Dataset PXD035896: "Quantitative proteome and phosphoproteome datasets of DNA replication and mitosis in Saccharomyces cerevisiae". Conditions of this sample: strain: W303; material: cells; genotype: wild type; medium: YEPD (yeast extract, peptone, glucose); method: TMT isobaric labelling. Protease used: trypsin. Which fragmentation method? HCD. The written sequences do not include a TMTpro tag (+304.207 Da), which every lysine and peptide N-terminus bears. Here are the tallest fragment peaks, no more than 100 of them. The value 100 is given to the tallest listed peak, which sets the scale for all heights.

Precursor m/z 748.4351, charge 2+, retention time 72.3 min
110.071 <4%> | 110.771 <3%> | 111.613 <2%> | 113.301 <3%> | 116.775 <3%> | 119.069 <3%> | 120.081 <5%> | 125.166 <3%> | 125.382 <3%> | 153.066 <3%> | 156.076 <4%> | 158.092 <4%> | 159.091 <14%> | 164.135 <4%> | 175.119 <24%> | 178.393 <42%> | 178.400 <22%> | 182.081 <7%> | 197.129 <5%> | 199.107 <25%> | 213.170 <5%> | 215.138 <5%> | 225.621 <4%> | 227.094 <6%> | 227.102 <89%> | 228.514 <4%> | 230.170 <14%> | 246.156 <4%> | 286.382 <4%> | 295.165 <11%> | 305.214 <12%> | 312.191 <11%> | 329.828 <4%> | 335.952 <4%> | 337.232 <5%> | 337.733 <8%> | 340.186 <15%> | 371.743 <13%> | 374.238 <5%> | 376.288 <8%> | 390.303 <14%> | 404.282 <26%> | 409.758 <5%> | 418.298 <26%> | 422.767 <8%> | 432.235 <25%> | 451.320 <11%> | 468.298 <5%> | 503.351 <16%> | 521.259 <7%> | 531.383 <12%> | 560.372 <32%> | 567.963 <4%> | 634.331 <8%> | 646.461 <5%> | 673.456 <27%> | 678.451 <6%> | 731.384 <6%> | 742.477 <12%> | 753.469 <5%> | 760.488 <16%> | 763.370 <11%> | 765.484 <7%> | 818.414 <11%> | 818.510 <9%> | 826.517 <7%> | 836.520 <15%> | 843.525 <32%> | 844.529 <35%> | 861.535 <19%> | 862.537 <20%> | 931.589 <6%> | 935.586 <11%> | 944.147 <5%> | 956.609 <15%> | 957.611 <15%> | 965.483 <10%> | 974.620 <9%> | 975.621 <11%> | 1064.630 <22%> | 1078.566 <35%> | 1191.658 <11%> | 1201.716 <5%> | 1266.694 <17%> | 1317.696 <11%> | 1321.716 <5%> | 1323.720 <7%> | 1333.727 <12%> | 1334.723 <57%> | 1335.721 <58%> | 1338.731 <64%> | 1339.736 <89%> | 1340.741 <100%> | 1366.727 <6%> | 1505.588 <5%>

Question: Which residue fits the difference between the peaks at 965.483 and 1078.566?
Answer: Observed difference: 113.083. Matching residue: leucine or isoleucine (L/I). Residue mass: 113.084.

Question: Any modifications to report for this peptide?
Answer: Yes: oxidation on M10.

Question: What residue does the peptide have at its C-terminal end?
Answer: R (arginine).

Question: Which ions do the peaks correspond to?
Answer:
| m/z | ion |
|---|---|
| 844.53 | b5-H2O |
| 1078.57 | y10 |
| 418.30 | b1 |
| 175.12 | y1 |
| 862.54 | b5 |
| 390.30 | a1 |
| 305.21 | whole tag |
| 531.38 | b2 |
| 818.41 | y8 |
| 965.48 | y9 |
| 634.33 | y6 |
| 765.48 | b4 |
| 678.45 | b3 |
| 731.38 | y7 |
| 120.08 | imm(F) |
| 158.09 | y1-NH3 |

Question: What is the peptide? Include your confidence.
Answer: LLFSPAAVAM(+15.99)R, probability 0.99

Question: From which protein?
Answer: Serine/threonine-protein kinase RCK2 (RCK2, P38623), residues 517 to 527.

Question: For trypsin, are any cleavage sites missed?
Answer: The peptide contains none.